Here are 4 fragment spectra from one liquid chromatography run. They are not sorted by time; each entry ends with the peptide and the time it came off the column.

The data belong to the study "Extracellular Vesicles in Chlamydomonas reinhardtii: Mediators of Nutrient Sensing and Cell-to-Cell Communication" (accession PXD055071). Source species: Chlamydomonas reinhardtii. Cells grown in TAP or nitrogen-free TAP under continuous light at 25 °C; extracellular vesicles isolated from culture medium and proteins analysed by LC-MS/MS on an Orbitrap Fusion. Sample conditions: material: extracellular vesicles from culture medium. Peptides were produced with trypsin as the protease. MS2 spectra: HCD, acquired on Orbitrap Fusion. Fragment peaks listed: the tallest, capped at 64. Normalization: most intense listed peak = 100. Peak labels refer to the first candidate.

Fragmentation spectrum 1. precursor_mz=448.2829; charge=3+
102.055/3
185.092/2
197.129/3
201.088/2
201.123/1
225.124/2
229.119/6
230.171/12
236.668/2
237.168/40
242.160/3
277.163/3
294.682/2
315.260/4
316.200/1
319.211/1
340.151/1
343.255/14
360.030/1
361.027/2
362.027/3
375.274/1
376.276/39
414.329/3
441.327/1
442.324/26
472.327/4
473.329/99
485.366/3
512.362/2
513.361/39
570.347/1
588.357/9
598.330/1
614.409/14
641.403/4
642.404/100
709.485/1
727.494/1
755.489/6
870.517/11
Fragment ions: {"642.40": "b4+", "473.33": "y2+", "237.17": "y2++", "513.36": "b3+", "376.28": "y1+", "442.32": "b2+", "343.26": "b1+", "614.41": "a4+", "230.17": "whole tag", "870.52": "b6+", "588.36": "y3+", "755.49": "b5+", "229.12": "internal ID", "315.26": "a1+", "485.37": "a3+", "414.33": "a2+", "102.06": "immonium E", "201.09": "internal AE", "294.68": "y3++", "727.49": "a5+", "201.12": "internal ID-CO", "570.35": "y3-H2O+"}
Peptide: [TMT6plex]-LVAEIDPK[TMT6plex]
Estimated confidence: very strong, 99%
Recorded at 24.1 min

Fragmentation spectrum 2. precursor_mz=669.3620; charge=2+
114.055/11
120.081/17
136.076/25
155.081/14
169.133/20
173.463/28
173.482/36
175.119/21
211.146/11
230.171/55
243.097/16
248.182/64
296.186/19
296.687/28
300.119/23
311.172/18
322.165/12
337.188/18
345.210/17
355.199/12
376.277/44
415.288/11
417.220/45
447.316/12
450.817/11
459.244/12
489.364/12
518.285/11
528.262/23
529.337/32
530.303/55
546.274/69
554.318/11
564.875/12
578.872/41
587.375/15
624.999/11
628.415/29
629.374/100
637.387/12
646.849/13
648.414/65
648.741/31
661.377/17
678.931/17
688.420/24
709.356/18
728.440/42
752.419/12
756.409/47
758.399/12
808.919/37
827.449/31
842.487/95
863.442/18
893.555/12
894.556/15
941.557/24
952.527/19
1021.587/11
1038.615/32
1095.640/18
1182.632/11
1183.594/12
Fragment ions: {"629.37": "y7+", "842.49": "y9+", "530.30": "y6+", "417.22": "y5+", "728.44": "y8+", "1038.62": "y11+", "941.56": "y10+", "300.12": "b3+", "175.12": "y1+", "709.36": "b7+", "311.17": "internal PVN", "1095.64": "y12+", "243.10": "b2+", "1021.59": "y11-NH3+", "114.06": "b1+"}
Peptide: [Acetyl]-AEGPVNVVLGAGGR
Estimated confidence: very strong, 99%
Recorded at 25.8 min

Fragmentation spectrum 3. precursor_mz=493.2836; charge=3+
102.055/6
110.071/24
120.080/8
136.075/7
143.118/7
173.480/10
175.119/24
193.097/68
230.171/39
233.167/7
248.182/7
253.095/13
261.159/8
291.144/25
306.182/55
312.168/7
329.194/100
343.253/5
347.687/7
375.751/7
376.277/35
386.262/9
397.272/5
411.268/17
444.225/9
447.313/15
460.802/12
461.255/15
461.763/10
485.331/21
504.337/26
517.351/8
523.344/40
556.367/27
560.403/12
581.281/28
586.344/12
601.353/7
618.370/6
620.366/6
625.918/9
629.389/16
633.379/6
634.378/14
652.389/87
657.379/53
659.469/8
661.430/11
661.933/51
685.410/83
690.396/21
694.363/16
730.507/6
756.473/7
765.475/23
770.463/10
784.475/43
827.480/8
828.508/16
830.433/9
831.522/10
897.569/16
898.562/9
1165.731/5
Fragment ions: {"329.19": "y3+", "685.41": "b5+", "784.48": "b6+", "230.17": "whole tag", "581.28": "y5+", "556.37": "b4+", "291.14": "y5++", "175.12": "y1+", "110.07": "immonium H", "485.33": "b3+", "694.36": "y6+", "897.57": "b7+", "444.23": "y4+", "386.26": "b2+", "312.17": "y3-NH3+", "347.69": "y6++", "102.06": "immonium E"}
Peptide: [TMT6plex]-GVVAEVIHDPGR
Estimated confidence: very strong, 99%
Recorded at 18.4 min

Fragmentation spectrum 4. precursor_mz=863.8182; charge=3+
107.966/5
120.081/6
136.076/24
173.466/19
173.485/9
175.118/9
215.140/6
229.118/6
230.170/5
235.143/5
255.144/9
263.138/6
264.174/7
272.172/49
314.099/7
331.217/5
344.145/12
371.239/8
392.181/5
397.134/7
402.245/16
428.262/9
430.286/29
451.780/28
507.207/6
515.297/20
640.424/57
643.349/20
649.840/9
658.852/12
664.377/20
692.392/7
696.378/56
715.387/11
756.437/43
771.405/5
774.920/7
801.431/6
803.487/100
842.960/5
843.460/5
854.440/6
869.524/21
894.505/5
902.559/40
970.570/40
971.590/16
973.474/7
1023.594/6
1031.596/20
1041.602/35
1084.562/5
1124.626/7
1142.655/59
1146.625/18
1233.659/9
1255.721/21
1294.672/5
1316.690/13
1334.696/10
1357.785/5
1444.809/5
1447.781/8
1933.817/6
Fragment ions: {"803.49": "b5+", "1142.66": "y11+", "640.42": "b4+", "272.17": "y2+", "756.44": "y7+", "970.57": "y9+", "902.56": "b6+", "1041.60": "y10+", "430.29": "b2+", "136.08": "immonium Y", "1255.72": "y12+", "869.52": "y8+", "643.35": "y6+", "515.30": "y5+", "1031.60": "b7+", "1146.63": "b8+", "1316.69": "b10-H2O+", "344.15": "internal VED", "1334.70": "b10+", "1233.66": "b9+", "428.26": "y4+", "175.12": "y1+", "255.14": "y2-NH3+", "371.24": "y3+", "1447.78": "b11+", "1124.63": "y11-H2O+", "215.14": "internal TL", "507.21": "internal YVED", "1023.59": "y10-H2O+", "229.12": "internal VE", "263.14": "internal YV", "771.41": "y15-NH3++", "230.17": "whole tag", "235.14": "internal YV-CO", "331.22": "b1+", "392.18": "internal YVE"}
Peptide: [TMT6plex]-TVPIYVEDSTLTATLLQSGVPR
Estimated confidence: very strong, 99%
Recorded at 36.1 min